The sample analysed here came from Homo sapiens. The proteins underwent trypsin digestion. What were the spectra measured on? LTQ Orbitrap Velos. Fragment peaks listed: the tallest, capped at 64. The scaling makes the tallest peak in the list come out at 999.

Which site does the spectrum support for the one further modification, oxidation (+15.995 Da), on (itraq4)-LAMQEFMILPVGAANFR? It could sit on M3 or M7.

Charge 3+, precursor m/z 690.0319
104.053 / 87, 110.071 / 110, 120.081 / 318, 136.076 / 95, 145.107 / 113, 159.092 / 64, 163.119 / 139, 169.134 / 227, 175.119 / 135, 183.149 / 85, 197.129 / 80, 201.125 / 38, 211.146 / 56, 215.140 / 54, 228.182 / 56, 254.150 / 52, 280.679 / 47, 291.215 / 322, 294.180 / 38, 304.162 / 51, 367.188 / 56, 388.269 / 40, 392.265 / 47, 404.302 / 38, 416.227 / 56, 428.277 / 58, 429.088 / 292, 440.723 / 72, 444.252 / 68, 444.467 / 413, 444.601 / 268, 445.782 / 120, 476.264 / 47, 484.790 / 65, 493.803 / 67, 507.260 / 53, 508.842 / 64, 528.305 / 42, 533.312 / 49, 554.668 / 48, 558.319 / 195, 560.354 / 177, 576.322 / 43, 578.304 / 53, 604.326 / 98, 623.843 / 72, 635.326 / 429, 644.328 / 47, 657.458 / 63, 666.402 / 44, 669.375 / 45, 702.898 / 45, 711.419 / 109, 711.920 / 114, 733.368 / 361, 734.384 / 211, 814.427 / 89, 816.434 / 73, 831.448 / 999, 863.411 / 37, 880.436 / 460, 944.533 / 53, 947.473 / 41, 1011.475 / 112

The modification resides on M3; written in full, (itraq4)-LAM(ox)QEFMILPVGAANFR. M3, not M7, is consistent with b4 at 604.326, b5 at 733.368 and b6 at 880.436.

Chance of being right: 99%
Interpreted peaks: y8 = 831.45; b6 = 880.44; y6 = 635.33; b5 = 733.37; Imm-F = 120.08; internal-PV-CO = 169.13; y1 = 175.12; b7 = 1011.48; b4 = 604.33; y8-NH3 = 814.43; Imm-M = 104.05; internal-LP-CO = 183.15; internal-PV = 197.13; b6-CH4SO = 816.43; y8++ = 416.23; internal-LP = 211.15; y9 = 944.53; y5 = 578.30; internal-PVG = 254.15; b3 = 476.26; b7-CH4SO = 947.47; b6-NH3 = 863.41